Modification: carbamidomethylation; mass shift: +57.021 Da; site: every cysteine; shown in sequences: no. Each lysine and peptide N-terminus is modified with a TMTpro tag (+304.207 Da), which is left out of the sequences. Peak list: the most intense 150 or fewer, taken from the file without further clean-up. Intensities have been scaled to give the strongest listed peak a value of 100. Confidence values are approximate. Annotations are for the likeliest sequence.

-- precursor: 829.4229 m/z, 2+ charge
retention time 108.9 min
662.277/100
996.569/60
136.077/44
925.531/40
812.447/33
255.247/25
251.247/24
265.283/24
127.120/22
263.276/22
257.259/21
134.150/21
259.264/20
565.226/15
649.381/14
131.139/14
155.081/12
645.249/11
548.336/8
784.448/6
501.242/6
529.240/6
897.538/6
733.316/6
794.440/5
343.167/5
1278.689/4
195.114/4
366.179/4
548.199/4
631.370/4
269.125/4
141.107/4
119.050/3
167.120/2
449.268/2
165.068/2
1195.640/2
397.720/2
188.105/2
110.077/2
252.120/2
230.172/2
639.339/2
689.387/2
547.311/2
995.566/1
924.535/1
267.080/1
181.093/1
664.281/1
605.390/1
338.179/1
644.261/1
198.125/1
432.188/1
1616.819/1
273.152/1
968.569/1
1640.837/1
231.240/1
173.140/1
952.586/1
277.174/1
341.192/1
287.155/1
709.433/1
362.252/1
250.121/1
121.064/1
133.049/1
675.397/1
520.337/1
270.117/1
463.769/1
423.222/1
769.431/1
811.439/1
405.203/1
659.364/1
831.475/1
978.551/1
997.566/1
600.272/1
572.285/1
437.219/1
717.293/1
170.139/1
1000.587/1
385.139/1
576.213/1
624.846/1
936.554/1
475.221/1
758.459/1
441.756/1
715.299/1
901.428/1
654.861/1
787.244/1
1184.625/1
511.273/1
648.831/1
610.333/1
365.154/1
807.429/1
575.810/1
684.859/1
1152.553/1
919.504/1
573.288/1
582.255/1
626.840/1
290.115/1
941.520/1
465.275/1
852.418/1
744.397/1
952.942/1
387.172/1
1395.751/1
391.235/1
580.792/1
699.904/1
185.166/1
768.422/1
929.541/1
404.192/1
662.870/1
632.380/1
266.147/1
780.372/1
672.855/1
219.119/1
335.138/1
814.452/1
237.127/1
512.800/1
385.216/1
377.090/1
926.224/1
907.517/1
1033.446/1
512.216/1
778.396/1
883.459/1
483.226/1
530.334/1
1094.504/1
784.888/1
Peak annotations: reporter 127.120, reporter 131.139, reporter 134.150, imm(Y) 136.077, int(PG) 155.081, int(PP) 195.114, int(PGN) 269.125, int(PPGN) 366.179, int(PGNY) 432.188, b2 449.268, a3 520.337, int(PPGNY) 529.240, y5-NH3 548.199, b3 548.336, y5 565.226, b4-H2O 631.370, y6-H2O 644.261, y6-NH3 645.249, b4 649.381, y6 662.277, y7-H2O 715.299, y7 733.316, a5 784.448, b5-H2O 794.440, b5 812.447, a6 897.538, b6-H2O 907.517, b6 925.531, a7 968.569, b7-H2O 978.551, b7 996.569, b7+i 997.566
Candidates, best first:
  GSVTYIAPPGNYD	0.99
PTMs: only the fixed ones; Chemical formula: C69[13C]7H113N15[15N]2O24; Bonds covered: 7 of 12; Order not shown by the fragments: G1-S2, P9-D13

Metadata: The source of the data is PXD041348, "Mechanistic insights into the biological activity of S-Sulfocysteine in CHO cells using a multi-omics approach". The sample derives from Cricetulus griseus. Digested with trypsin. The spectra were recorded on timsTOF Pro.